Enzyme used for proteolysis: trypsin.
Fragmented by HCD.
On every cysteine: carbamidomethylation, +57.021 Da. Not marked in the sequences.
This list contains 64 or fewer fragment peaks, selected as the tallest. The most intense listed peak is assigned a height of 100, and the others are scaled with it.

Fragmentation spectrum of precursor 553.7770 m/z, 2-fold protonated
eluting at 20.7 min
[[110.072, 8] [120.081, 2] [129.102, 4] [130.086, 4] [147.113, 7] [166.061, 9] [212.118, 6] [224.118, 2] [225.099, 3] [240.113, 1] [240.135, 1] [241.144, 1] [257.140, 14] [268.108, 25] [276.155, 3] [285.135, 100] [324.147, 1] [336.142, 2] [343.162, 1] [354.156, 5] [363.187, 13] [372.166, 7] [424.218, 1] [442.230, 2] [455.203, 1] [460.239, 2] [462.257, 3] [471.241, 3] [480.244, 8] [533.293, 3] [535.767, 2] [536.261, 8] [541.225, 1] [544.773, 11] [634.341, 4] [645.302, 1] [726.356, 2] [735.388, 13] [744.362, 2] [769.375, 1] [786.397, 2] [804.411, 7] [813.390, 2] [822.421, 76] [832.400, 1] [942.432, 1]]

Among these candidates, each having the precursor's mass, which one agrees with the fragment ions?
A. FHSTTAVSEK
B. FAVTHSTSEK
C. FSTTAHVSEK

A, FHSTTAVSEK. b and y ion matches: 13 for A, 5 for B and 7 for C.

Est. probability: 99%
Assignments: 110.072 = H immonium | 120.081 = F immonium | 129.102 = y1-18 | 130.086 = y1-17 | 147.113 = y1 | 225.099 = internal-HS | 257.140 = a2 | 276.155 = y2 | 285.135 = b2 | 354.156 = b3-18 | 363.187 = y3 | 372.166 = b3 | 455.203 = b4-18 | 462.257 = y4 | 471.241 = y9-18(2+) | 480.244 = y9(2+) | 533.293 = y5 | 544.773 = parent-18(2+) | 634.341 = y6 | 645.302 = b6 | 726.356 = b7-18 | 735.388 = y7 | 744.362 = b7 | 804.411 = y8-18 | 813.390 = b8-18 | 822.421 = y8 | 942.432 = b9-18